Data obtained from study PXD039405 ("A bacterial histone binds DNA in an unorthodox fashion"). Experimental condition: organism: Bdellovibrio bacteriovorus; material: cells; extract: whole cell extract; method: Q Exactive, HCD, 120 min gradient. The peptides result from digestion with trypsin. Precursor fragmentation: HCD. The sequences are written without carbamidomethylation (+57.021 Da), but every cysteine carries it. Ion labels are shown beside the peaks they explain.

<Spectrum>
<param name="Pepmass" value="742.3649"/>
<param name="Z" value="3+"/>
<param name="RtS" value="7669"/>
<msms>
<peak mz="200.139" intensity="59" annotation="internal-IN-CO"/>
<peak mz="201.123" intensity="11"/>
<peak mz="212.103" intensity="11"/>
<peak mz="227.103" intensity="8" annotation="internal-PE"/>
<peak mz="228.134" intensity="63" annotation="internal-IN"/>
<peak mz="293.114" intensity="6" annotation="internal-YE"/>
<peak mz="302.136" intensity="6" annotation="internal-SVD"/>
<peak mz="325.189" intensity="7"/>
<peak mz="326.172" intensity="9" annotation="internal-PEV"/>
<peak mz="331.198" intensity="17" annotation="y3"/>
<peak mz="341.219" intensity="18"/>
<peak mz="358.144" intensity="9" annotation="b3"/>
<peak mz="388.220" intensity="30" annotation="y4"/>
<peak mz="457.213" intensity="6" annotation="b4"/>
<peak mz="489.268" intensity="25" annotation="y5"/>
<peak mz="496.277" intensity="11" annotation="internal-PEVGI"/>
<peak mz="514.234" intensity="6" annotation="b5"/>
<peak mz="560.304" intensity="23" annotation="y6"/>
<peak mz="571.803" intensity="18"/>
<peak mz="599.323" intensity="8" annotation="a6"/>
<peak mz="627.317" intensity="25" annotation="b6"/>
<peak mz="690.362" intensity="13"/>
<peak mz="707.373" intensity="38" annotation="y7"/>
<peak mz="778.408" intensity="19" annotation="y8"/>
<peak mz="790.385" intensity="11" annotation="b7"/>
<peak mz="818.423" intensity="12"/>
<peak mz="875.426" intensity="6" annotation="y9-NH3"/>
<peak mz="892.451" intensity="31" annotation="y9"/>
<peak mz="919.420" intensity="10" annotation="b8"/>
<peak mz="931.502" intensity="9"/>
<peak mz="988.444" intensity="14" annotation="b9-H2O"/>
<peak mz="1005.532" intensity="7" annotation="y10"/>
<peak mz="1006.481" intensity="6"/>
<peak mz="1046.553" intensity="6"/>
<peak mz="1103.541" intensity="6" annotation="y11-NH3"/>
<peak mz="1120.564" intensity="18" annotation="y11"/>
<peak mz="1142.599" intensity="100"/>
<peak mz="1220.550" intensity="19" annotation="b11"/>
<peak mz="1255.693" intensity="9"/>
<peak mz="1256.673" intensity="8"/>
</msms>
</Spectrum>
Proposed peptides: {"MPEVGIYESVDINAFATGPSK": "99%"}
PTMs: none; Monoisotopic mass: 2224.0722 Da; Mass error: +0.3 ppm; Matched intensity: 68%; Bond coverage: 15 of 20; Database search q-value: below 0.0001; Protein match: Protease HtpX homolog (htpX, Q6MNG9); Residues: 104-124; Organism: Bdellovibrio bacteriovorus; Order not fixed by the main ion series: M1-E3, S9-V10, P19-K21